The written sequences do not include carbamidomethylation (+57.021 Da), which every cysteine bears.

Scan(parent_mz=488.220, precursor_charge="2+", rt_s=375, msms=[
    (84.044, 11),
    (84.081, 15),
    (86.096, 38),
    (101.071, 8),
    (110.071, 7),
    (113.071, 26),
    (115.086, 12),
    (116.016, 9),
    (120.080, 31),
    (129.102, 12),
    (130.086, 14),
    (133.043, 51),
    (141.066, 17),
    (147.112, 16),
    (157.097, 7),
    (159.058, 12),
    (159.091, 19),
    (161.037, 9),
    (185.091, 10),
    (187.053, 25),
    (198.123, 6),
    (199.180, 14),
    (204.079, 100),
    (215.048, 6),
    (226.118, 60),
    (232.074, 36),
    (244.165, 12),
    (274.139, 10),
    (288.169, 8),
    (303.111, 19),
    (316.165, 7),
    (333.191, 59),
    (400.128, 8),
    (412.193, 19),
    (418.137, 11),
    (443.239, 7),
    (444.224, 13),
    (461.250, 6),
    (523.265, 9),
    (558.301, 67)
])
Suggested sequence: CAADPQWK
Assignment confidence: 99%
Alternatives: none close
Mods: only the fixed ones; Chemical formula: C42H62N12O13S; Monoisotopic mass: 974.4280 Da; Matched intensity: 68%; Bond coverage: 6 of 7; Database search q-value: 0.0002; Organism: Homo sapiens; Termini: one end was not made by the enzyme
Marked peaks:
ion	m/z
imm(Q-NH3)	84.044
imm(K-NH3)	84.081
imm(Q)	101.071
y1-H2O	129.102
y1-NH3	130.086
a1	133.043
y1	147.112
imm(W)	159.091
internal-PQ-CO	198.123
a2	204.079
internal-PQ	226.118
b2	232.074
b3	303.111
y2-NH3	316.165
y2	333.191
b4-H2O	400.128
internal-PQW	412.193
b4	418.137
y3-H2O	443.239
y3-NH3	444.224
y3	461.250
y4	558.301

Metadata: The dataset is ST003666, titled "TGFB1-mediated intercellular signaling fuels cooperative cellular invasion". Organism: Homo sapiens. Conditioned media from leader and follower cultures; label-free LC-MS/MS proteomics on Orbitrap Fusion Lumos, searched against human UniProtKB/Swiss-Prot. Sample details: material: conditioned medium; strain: follower subpopulation. Proteins were digested with trypsin. Measured on Thermo Orbitrap Fusion Lumos Tribrid (HCD).